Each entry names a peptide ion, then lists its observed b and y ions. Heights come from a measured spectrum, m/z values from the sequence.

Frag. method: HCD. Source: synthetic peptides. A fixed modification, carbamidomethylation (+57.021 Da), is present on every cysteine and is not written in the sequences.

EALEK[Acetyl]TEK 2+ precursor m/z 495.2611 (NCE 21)
147.113 19.0 (y1)
201.087 23.0 (b2)
276.155 14.0 (y2)
314.171 5.0 (b3)
338.679 12.0 (y5++)
377.203 57.0 (y3)
395.221 83.0 (y6++)
430.740 5.0 (y7++)
443.214 3.0 (b4)
547.309 90.0 (y4)
613.319 1.0 (b5)
676.351 100.0 (y5)
789.435 47.0 (y6)
860.472 5.0 (y7)

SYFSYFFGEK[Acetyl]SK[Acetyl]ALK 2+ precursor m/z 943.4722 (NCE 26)
147.113 12.0 (y1)
251.103 36.0 (b2)
260.197 9.0 (y2)
331.234 13.0 (y3)
398.171 29.0 (b3)
485.203 10.0 (b4)
501.340 6.0 (y4)
588.372 15.0 (y5)
648.266 11.0 (b5)
758.477 19.0 (y6)
795.335 5.0 (b6)
818.424 4.0 (y13++)
887.520 16.0 (y7)
944.541 100.0 (y8)
1091.609 83.0 (y9)
1238.678 79.0 (y10)
1401.741 19.0 (y11)
1488.773 16.0 (y12)
1635.842 3.0 (y13)

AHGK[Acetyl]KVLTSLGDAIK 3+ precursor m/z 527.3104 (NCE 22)
147.113 10.0 (y1)
209.103 34.0 (b2)
331.234 9.0 (y3)
332.200 11.0 (b6++)
388.742 43.0 (b7++)
439.266 14.0 (b8++)
482.782 8.0 (b9++)
503.282 16.0 (y5)
539.324 12.0 (b10++)
564.325 3.0 (b5)
616.366 10.0 (y6)
625.349 24.0 (b12++)
657.903 3.0 (y12++)
660.867 12.0 (b13++)
663.394 3.0 (b6)
686.414 100.0 (y13++)
703.398 25.0 (y7)
717.409 13.0 (b14++)
776.478 2.0 (b7)
804.446 34.0 (y8)
917.530 12.0 (y9)

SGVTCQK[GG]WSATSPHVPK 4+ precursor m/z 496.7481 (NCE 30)
145.061 29.0 (b2)
147.113 17.0 (y1)
240.650 3.0 (y4++)
244.129 22.0 (b3)
244.166 100.0 (y2)
289.176 14.0 (y5++)
332.692 11.0 (y6++)
343.234 18.0 (y3)
345.177 16.0 (b4)
383.216 23.0 (y7++)
418.735 17.0 (y8++)
438.206 6.0 (b7++)
451.242 8.0 (y11+++)
462.251 43.0 (y9++)
480.293 10.0 (y4)
505.208 3.0 (b5)
531.245 15.0 (b8++)
547.272 21.0 (y13+++)
555.291 24.0 (y10++)
577.346 50.0 (y5)
580.954 16.0 (y14+++)
633.266 13.0 (b6)
664.378 30.0 (y6)
676.359 11.0 (y11++)
740.389 9.0 (y12++)
765.425 48.0 (y7)
820.404 7.0 (y13++)
836.462 34.0 (y8)
870.928 6.0 (y14++)
875.404 10.0 (b7)
923.495 34.0 (y9)
1109.574 8.0 (y10)

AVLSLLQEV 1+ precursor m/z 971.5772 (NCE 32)
118.086 13.0 (y1)
171.113 47.8 (b2)
284.197 50.0 (b3)
371.229 100.0 (b4)
375.187 37.0 (y3)
484.313 100.0 (b5)
488.271 17.4 (y4)
597.397 43.5 (b6)
854.498 13.0 (b8)

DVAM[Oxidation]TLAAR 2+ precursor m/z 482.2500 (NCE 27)
175.119 7.0 (y1)
215.103 65.0 (b2)
246.156 10.0 (y2)
286.140 25.0 (b3)
317.193 27.0 (y3)
339.684 10.0 (y6++)
375.202 36.0 (y7++)
424.737 3.0 (y8++)
430.277 28.0 (y4)
433.175 6.0 (b4)
531.325 89.0 (y5)
534.223 2.0 (b5)
678.360 46.0 (y6)
749.397 100.0 (y7)

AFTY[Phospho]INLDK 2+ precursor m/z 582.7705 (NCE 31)
147.113 11.0 (y1)
219.113 25.0 (b2)
262.140 17.0 (y2)
320.160 5.0 (b3)
375.224 10.0 (y3)
473.718 23.0 (y7++)
489.267 22.0 (y4)
547.252 15.0 (y8++)
563.190 1.0 (b4)
602.351 27.0 (y5)
845.380 37.0 (y6)
946.428 100.0 (y7)
1093.497 3.0 (y8)